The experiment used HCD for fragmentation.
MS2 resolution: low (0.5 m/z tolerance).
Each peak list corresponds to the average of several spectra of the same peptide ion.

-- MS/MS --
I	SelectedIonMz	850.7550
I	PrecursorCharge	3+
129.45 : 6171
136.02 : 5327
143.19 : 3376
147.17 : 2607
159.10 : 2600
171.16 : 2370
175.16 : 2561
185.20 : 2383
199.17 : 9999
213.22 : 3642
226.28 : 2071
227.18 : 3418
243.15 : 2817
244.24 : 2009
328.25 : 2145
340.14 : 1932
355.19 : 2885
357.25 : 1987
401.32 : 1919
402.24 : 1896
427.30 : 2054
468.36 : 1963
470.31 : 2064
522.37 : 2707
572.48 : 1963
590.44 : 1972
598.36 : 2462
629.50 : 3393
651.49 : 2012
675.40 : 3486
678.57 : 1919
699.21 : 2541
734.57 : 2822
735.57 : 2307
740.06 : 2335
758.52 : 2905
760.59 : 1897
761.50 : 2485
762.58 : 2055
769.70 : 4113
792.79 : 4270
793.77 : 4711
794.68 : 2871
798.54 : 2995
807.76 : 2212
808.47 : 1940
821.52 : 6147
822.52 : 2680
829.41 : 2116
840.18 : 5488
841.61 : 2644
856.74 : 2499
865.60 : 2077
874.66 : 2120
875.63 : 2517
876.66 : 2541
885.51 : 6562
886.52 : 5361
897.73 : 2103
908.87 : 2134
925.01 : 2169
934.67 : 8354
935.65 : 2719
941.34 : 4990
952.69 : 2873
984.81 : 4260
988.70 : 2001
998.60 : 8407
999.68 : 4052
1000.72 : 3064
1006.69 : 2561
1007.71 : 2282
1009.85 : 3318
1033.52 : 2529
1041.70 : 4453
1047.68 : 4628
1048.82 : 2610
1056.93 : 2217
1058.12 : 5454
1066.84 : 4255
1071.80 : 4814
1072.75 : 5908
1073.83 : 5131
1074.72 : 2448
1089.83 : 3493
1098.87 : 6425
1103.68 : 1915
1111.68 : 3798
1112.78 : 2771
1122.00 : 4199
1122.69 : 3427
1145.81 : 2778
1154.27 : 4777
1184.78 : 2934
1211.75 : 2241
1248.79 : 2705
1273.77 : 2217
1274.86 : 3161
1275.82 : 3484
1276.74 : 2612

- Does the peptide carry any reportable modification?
  Yes (oxidation on M21).

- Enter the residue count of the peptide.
  22 amino acid residues.

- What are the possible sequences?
  - LLQNNSSDSLETHILSFELSM[Oxidation]R [99%]

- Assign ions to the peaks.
  175.16 [y1] | 199.17 [a2] | 227.18 [b2] | 355.19 [b3] | 522.37 [y4] | 651.49 [y5] | 675.40 [y11²⁺] | 740.06 [y12²⁺] | 798.54 [y6] | 840.18 [y14²⁺] | 885.51 [y7] | 897.73 [y15²⁺] | 941.34 [y16²⁺] | 984.81 [y17²⁺] | 998.60 [y8] | 999.68 [y8 iso1] | 1041.70 [y18²⁺] | 1071.80 [b19²⁺] | 1072.75 [b10] | 1098.87 [y19²⁺] | 1111.68 [y9] | 1112.78 [y9 iso1] | 1248.79 [y10]

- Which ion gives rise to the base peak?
  What appears at m/z 199.17 is a2, namely the first 2 residues (LL), charge 1+, minus CO.

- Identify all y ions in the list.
  y1, y4, y5, y6, y7, y8, y9, y10, y11, y12, y14, y15, y16, y17, y18 and y19.

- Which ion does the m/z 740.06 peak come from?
  m/z 740.06 represents y12²⁺, namely the last 12 residues (ETHILSFELSMR), charge 2+.